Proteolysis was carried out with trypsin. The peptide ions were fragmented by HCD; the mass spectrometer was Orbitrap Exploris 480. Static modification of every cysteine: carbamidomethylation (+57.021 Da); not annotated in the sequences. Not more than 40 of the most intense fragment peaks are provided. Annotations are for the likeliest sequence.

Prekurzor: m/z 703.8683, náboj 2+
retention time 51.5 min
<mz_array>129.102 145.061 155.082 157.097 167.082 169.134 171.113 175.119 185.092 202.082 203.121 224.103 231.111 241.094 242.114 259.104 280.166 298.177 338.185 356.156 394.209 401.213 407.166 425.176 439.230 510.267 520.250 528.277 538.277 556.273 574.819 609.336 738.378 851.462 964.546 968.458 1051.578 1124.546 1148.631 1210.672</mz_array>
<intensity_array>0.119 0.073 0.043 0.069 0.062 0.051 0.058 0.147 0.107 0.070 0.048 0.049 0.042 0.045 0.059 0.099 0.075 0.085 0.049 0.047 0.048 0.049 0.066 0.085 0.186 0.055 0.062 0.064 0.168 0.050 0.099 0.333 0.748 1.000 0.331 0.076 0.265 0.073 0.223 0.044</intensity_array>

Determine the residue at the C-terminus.
Arginine (R)

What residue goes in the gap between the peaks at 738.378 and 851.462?
A difference of 113.084 is observed; it matches leucine or isoleucine (L/I), residue mass 113.084.

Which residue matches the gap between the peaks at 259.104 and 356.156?
A gap of 97.052 fits proline (P), residue mass 97.053.

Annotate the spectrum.
175.119 → y1
338.185 → y2
439.230 → y3
609.336 → y5
738.378 → y6
851.462 → y7
964.546 → y8
1051.578 → y9
1148.631 → y10
574.819 → y10(2+)
145.061 → b2
202.082 → b3
259.104 → b4
356.156 → b5
556.273 → b7
241.094 → b4-H2O
425.176 → b6-H2O
231.111 → a4
528.277 → a7
155.082 → int. GP
157.097 → int. PS-CO
167.082 → int. PS-H2O
171.113 → int. AV
185.092 → int. PS
224.103 → int. GPS-H2O
242.114 → int. GPS
280.166 → int. PSL-H2O
298.177 → int. PSL

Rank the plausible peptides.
{"SGGGPSLIEAVTYR": "99%"}

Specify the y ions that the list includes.
y1, y2, y3, y5, y6, y7, y8, y9 and y10.

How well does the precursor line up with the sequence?
The calculated m/z comes out at 703.8673, for an error of +1.4 ppm.